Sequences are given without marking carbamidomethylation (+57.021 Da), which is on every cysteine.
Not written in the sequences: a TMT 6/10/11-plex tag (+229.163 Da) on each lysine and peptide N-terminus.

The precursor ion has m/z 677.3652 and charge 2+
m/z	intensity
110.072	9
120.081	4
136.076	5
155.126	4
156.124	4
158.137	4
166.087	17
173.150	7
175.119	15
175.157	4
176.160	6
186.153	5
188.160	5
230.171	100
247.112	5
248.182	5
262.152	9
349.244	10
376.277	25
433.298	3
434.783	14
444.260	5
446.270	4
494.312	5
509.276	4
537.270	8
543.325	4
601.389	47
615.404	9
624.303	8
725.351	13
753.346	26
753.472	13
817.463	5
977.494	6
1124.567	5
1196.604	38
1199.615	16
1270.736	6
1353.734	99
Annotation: Imm-F (120.081), tag ion (230.171), a1 (349.244), y1 (376.277), a2 (509.276), b2 (537.270), y3 (601.389), b3 (624.303), a4 (725.351), b4 (753.346), y5 (817.463), y6 (977.494), p (1353.734)
Sequence: FCSEPQK, 0.98
Mods: only the fixed ones | Formula: C54[13C]8H98N12[15N]2O17S | Calculated monoisotopic mass: 1352.7164 Da | Precursor mass error: -0.4 ppm | Explained intensity: 61% | Species: Homo sapiens

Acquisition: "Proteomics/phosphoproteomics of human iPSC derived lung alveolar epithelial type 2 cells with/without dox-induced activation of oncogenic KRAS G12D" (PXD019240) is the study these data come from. The analysed material came from Homo sapiens. Conditions of this sample: strain: iPSC line with NKX2-1 GFP and SFTPC tdTomato reporters; material: iPSC-derived alveolar epithelial type 2 cells; genotype: doxycycline-inducible KRAS G12D in AAVS1; extract: whole proteome; tmt mix: doxycycline vs vehicle. Protease for the digest: trypsin. Instrument | Q Exactive HF-X. Charge deconvolution was applied to those fragments whose charge was readable.